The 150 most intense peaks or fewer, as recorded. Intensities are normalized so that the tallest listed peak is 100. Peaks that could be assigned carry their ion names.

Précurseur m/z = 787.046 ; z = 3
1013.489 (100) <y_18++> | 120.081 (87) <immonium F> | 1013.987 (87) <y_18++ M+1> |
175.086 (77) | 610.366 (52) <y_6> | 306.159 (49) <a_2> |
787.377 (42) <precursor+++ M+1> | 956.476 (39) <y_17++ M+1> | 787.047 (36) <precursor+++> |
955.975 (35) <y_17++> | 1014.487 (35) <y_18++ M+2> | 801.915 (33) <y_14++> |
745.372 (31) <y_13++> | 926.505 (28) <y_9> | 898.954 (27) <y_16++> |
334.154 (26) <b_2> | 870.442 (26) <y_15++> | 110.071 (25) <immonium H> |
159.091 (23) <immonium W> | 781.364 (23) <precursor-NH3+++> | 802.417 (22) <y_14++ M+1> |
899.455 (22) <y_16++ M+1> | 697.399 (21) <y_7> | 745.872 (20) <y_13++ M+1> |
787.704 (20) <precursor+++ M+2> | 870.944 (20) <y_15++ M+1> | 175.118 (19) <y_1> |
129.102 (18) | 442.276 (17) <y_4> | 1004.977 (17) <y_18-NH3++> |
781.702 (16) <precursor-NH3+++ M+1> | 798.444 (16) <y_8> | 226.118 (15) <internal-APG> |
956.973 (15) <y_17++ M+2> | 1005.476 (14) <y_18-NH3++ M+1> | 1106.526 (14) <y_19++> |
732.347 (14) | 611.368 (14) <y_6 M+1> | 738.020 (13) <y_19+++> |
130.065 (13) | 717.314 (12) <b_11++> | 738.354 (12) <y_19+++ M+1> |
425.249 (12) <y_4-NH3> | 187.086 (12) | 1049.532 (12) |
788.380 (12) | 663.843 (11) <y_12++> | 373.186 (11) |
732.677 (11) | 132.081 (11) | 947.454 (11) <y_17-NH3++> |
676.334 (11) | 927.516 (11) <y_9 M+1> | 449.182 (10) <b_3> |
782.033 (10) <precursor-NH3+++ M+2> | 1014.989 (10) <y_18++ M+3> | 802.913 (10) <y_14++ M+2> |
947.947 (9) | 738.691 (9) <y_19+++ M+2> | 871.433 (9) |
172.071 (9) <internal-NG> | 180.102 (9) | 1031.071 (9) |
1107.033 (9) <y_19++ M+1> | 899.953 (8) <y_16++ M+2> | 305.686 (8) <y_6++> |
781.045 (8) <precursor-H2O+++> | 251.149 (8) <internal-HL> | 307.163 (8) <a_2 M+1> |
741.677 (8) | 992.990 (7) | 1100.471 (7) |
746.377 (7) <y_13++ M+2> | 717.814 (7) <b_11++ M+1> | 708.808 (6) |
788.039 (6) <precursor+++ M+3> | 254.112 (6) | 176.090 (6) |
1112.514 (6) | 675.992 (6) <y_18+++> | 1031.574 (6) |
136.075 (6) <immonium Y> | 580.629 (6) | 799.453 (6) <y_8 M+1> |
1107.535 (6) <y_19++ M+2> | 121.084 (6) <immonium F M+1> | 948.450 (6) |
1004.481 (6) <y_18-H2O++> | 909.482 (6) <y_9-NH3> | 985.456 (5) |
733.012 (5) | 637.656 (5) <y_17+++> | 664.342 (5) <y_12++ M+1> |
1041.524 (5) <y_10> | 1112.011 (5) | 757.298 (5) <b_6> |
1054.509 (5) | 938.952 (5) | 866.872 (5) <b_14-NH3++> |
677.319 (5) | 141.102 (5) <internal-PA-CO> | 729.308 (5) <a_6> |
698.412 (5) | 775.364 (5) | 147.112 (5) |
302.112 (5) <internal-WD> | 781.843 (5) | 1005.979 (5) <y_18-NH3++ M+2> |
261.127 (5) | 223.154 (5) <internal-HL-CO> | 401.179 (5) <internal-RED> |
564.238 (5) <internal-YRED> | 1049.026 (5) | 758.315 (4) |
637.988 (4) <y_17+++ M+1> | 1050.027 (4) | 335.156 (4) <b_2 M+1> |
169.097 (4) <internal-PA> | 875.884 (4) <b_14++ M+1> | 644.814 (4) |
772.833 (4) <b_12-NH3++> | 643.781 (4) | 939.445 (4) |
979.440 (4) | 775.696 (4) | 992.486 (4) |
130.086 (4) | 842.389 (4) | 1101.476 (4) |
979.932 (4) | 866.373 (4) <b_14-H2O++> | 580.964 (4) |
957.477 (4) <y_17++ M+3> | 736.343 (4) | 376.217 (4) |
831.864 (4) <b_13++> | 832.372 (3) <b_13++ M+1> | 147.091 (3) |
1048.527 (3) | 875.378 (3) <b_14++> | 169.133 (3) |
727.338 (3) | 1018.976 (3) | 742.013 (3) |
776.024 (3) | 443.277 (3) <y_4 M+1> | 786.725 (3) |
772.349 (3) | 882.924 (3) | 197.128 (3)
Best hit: FWDNGHLYREDQTSPAPGLR
Estimated confidence: very strong, 99%
Modifications: none | Formula: C105H151N31O32 | Theoretical neutral mass: 2358.1141 Da | Bond coverage: 15 of 19 | Taxon: Homo sapiens

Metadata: Sample source (organism): Homo sapiens. The spectra were recorded with HCD fragmentation.